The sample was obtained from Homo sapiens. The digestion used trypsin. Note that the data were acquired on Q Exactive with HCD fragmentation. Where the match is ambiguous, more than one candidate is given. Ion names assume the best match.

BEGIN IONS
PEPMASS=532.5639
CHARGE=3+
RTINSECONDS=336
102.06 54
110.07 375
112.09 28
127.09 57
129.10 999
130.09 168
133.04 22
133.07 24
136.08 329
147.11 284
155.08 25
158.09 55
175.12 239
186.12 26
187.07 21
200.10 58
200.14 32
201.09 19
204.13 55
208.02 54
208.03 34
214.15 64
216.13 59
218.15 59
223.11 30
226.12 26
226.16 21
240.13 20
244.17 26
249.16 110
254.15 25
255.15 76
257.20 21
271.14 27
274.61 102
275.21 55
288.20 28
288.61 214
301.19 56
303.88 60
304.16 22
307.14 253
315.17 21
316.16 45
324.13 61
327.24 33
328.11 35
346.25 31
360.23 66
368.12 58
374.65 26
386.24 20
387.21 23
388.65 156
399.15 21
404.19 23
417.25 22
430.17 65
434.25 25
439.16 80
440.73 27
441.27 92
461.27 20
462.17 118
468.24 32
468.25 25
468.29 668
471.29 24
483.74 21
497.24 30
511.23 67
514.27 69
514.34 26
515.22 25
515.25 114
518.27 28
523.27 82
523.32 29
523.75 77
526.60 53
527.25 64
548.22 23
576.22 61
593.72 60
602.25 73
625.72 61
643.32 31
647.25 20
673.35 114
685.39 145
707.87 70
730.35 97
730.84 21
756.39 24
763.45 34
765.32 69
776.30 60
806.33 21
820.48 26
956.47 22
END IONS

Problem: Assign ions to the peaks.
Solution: 102.06: E immonium, 110.07: H immonium, 129.10: y1-H2O, 130.09: y1-NH3, 147.11: y1, 257.20: y2-H2O, 275.21: y2, 288.61: b5++, 315.17: DAK internal, 324.13: b6++, 328.11: PDD internal, 346.25: y3, 368.12: b3, 388.65: b7++, 399.15: PDDA internal, 439.16: b4, 461.27: y4, 462.17: b8++, 511.23: prec-CH4SO+++, 527.25: PDDAK internal, 548.22: a5, 576.22: b5, 625.72: b11++, 647.25: b6, 673.35: y6, 756.39: y7-CH4SO, 776.30: b7, 956.47: y9-CH4SO

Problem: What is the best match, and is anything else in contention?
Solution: HDDAHAEM[+15.9949]PDDAKK, probability 99%